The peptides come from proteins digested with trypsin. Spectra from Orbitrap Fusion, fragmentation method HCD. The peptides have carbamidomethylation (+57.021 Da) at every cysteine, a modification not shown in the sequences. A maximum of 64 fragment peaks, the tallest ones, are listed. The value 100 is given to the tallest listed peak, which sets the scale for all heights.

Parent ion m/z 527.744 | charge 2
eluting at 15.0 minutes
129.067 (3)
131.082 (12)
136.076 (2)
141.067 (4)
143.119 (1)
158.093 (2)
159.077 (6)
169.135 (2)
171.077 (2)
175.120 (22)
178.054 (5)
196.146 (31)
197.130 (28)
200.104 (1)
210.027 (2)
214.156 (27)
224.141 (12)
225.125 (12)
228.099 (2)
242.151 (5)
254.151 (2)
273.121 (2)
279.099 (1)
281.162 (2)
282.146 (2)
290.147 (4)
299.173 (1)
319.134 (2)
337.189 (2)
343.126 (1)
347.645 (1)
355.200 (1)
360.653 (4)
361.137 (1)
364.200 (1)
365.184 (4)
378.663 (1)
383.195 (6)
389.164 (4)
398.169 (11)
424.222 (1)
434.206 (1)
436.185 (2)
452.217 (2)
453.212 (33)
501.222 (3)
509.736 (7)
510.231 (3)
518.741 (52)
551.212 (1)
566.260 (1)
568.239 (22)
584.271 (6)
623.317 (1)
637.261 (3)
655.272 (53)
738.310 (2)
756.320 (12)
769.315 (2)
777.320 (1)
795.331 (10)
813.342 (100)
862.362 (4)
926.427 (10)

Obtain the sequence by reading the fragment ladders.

Precursor neutral mass is 1053.473 Da (m/z 527.744, charge state 2+).

From the C-terminus, the y series, with water plus one proton (19.018) as its origin:
y1 175.120: +156.102 = R
y2 290.147: +115.027 = D
y3 453.212: +163.065 = Y
y4 568.239: +115.027 = D
y5 655.272: +87.033 = S
y6 756.320: +101.048 = T
y7 813.342: +57.022 = G
y8 926.427: +113.085 = L/I
From: last y ion; to: whole peptide (MH+); difference: 128.05 = Q

b series read N-terminus first; origin at a proton (1.007):
b2 242.151: +241.144 = a mass that would fit L/I + Q
b3 299.173: +57.022 = G

QLGTSDYDR matches; calculated mass 1053.473 Da. The mass differences alone cannot distinguish L from I.

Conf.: very high, 99%
Assigned peaks: 175.120: y1, 290.147: y2, 453.212: y3, 568.239: y4, 655.272: y5, 756.320: y6, 378.663: y6(2+), 813.342: y7, 926.427: y8, 242.151: b2, 299.173: b3, 158.093: y1-17, 273.121: y2-17, 436.185: y3-17, 551.212: y4-17, 637.261: y5-18, 319.134: y5-18(2+), 738.310: y6-18, 795.331: y7-18, 398.169: y7-18(2+), 224.141: b2-18, 225.125: b2-17, 281.162: b3-18, 282.146: b3-17, 383.195: b4-17, 584.271: b6-18, 862.362: b8-18, 214.156: a2, 518.741: precursor-18(2+), 131.082: internal GT-28, 141.067: internal GT-18, 159.077: internal GT, 279.099: internal DY, 361.137: internal GTSD, 136.076: immonium Y